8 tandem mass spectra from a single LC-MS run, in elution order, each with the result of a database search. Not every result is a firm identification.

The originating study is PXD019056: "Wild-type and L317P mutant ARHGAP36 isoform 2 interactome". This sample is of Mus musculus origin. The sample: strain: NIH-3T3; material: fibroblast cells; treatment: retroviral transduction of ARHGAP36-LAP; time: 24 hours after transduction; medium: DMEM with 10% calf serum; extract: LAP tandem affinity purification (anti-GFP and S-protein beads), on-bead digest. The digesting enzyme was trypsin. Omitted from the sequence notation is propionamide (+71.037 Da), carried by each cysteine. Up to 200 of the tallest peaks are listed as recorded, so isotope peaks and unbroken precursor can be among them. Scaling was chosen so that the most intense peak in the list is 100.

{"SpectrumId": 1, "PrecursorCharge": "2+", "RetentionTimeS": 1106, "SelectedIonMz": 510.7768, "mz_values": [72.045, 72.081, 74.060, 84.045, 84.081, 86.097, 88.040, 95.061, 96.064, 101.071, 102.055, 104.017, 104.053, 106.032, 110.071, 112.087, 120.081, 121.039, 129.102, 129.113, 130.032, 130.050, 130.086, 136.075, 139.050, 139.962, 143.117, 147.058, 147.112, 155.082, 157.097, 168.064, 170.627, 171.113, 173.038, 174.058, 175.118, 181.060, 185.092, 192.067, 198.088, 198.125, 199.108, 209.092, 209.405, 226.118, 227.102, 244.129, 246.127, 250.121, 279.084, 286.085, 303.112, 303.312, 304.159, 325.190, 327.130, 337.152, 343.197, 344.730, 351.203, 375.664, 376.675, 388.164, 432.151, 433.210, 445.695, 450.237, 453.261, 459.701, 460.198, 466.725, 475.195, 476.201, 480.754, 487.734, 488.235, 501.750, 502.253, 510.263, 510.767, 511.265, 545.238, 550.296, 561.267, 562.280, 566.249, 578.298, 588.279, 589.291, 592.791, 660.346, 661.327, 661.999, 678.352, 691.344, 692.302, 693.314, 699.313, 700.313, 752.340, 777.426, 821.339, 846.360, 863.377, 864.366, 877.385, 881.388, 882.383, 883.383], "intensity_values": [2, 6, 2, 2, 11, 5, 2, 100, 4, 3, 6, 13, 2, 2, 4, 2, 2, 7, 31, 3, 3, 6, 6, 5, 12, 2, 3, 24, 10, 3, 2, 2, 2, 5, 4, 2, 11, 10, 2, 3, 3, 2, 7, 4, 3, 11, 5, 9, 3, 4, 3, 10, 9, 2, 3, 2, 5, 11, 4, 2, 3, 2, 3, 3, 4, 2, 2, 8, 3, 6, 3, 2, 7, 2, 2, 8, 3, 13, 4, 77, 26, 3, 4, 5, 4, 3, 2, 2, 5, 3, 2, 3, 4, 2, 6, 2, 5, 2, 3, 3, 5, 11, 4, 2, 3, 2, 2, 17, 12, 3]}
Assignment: unassigned
Precursor neutral mass: 1019.539 Da

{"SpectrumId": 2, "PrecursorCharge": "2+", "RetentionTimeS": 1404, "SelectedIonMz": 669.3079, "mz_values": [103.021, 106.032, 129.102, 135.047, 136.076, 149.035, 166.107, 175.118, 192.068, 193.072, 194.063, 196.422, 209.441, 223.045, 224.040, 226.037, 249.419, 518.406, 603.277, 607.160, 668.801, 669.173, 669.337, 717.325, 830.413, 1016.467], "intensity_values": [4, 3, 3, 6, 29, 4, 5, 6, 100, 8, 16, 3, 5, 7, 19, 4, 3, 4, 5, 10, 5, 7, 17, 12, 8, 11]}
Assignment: TGYGEINGNAGER, probability 0.90
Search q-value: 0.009 | Precursor neutral mass: 1336.601 Da
Assignments: {"175.118": "y1", "603.277": "y6", "717.325": "y7", "830.413": "y8", "1016.467": "y10", "136.076": "imm(Y)"}

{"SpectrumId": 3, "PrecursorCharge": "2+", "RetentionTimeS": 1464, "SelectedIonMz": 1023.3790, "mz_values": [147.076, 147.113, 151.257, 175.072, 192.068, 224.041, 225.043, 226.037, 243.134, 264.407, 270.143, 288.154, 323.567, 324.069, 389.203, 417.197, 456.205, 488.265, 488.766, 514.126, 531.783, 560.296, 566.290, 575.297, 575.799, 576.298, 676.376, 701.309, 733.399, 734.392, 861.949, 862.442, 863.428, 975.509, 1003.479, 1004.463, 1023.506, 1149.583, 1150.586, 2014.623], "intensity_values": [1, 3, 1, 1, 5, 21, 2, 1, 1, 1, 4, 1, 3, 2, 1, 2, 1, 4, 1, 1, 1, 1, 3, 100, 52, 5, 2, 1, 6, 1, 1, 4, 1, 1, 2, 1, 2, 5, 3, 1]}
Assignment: unassigned
Precursor neutral mass: 2044.743 Da

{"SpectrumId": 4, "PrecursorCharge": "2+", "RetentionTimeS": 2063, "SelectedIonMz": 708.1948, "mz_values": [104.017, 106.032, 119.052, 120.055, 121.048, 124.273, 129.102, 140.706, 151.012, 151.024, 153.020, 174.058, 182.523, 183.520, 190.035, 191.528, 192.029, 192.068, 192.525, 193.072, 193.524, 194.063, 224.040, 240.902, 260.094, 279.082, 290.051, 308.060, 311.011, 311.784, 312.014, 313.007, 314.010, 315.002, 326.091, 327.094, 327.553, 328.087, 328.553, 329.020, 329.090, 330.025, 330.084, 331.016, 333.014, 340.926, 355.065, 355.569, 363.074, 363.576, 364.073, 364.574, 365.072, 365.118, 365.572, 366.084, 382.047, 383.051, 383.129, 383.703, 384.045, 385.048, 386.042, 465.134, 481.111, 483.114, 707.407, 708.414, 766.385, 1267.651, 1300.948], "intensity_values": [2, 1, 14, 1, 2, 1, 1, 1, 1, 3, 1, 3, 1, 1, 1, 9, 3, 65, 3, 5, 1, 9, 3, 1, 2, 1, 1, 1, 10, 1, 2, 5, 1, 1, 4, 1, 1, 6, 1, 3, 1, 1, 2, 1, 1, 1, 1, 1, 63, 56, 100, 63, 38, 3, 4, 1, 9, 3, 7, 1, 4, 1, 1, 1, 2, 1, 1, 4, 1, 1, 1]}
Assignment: no confident match
Precursor neutral mass: 1414.375 Da

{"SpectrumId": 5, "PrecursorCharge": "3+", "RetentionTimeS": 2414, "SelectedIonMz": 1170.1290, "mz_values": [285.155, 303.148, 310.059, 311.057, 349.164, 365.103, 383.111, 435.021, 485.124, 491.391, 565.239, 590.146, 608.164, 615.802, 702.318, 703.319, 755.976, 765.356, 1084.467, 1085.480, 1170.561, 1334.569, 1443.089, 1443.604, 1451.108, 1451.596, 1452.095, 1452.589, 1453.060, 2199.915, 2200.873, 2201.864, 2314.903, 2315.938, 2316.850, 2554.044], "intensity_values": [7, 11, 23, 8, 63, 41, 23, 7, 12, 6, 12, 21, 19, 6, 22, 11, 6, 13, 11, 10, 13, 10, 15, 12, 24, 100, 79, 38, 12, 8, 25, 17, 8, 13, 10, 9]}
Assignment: unidentified
Precursor neutral mass: 3507.365 Da

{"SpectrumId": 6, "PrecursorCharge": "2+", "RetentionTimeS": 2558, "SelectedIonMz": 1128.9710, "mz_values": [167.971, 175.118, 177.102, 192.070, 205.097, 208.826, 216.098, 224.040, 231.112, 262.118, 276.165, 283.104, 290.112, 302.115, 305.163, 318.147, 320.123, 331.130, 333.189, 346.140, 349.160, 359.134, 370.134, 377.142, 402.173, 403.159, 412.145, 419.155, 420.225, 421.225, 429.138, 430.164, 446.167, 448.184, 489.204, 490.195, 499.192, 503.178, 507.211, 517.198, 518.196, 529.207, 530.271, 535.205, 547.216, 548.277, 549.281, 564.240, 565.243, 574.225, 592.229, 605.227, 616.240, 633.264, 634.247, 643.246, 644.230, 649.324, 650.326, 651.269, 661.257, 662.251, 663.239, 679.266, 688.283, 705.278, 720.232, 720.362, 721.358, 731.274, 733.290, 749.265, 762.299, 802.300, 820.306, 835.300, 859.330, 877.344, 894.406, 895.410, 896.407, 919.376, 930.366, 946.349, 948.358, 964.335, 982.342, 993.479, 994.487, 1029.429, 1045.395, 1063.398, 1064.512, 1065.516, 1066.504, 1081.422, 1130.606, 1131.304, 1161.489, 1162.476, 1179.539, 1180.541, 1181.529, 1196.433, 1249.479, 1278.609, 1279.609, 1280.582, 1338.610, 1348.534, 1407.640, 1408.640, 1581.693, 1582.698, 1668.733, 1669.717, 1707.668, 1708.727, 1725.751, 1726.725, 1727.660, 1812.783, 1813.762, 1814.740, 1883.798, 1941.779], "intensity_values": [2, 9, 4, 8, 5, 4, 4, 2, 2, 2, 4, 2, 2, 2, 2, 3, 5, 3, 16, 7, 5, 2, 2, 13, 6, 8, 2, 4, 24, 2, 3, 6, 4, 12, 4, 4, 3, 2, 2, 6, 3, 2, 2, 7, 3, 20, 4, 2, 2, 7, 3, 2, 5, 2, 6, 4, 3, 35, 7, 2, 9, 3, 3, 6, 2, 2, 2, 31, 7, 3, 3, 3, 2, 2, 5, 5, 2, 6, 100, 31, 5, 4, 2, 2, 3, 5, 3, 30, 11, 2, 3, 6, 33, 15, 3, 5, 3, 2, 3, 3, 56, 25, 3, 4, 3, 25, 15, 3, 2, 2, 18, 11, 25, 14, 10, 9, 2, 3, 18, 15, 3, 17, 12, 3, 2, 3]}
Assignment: unknown
Precursor neutral mass: 2255.927 Da

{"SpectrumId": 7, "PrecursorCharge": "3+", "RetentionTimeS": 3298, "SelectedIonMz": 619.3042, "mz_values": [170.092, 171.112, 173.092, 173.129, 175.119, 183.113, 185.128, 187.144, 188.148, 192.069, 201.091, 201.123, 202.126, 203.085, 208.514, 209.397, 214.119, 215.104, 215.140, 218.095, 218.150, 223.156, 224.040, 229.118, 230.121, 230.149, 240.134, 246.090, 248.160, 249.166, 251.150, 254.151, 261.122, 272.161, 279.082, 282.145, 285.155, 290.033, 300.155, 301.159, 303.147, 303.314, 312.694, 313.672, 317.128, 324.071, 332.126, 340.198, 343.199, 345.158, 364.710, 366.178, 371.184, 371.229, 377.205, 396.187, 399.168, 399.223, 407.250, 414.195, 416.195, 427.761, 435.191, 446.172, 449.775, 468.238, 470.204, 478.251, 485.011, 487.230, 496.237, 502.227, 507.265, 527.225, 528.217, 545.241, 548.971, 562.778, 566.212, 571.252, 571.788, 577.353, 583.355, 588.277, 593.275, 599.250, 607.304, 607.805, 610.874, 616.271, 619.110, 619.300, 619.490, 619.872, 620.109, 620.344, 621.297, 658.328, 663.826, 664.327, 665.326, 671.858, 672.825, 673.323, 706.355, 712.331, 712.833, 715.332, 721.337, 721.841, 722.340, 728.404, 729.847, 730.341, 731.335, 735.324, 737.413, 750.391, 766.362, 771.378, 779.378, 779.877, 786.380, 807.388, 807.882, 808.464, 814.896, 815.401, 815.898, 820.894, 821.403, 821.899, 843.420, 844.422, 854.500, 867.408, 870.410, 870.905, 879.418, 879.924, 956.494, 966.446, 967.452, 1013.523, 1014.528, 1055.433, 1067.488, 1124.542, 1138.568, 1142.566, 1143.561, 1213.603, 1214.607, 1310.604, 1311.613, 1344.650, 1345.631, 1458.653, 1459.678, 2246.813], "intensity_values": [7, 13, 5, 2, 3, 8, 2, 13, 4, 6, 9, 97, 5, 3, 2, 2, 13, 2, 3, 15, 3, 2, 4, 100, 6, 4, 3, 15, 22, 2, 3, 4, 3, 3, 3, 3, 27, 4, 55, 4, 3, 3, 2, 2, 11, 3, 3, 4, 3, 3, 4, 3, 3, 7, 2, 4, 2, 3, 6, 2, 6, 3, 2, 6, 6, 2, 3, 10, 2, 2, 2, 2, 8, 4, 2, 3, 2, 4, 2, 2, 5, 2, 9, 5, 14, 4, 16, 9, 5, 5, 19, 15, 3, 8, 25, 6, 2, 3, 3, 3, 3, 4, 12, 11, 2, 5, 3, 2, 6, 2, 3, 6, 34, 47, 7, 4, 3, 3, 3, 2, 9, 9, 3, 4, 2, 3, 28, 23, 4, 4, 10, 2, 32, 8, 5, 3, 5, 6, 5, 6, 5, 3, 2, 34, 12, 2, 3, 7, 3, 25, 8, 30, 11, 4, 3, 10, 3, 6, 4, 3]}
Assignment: no confident match
Precursor neutral mass: 1854.891 Da
Some peaks fit a peptide that may have been co-isolated: VEAVNMAEGIIHDTETK, 3+, precursor 619.64. Ions: b2 229.118, y2 248.160, b3 300.155, y3 377.205, b4 399.223, y4 478.251, y5 593.275, y6 730.341, y7 843.420, y9 1013.523, y10 1142.566, y11 1213.603, y12 1344.650

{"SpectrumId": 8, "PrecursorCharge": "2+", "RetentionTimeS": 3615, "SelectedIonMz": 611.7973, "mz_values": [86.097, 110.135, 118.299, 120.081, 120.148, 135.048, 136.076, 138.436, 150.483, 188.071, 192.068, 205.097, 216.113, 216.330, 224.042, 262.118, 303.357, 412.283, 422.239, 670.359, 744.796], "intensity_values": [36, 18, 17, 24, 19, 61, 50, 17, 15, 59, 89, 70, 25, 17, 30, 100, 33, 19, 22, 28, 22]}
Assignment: unidentified
Precursor neutral mass: 1221.580 Da